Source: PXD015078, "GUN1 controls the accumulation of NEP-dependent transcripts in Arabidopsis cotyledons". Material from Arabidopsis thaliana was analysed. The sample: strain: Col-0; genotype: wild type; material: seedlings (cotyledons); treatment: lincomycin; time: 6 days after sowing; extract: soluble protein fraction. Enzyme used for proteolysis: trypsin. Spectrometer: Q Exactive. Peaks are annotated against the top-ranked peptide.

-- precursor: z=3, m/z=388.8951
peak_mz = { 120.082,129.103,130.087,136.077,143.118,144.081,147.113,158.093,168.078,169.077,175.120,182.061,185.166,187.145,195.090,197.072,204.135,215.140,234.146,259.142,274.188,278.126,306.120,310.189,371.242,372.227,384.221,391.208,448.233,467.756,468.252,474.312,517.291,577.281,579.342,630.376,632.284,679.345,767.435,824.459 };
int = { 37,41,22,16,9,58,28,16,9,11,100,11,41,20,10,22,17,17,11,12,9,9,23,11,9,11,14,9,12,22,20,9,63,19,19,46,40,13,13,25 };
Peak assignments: 175.120 = y1+, 274.188 = y2+, 517.291 = y4+, 630.376 = y5+, 767.435 = y6+, 384.221 = y6++, 824.459 = y7+, 158.093 = y1-NH3+, 468.252 = y8-NH3++, 185.166 = a2+
Leading candidate: VLQGHLGWVR
How sure: 50%
Next best: VIQGHLGWVR (50%)
Precursor neutral mass: 1163.663 Da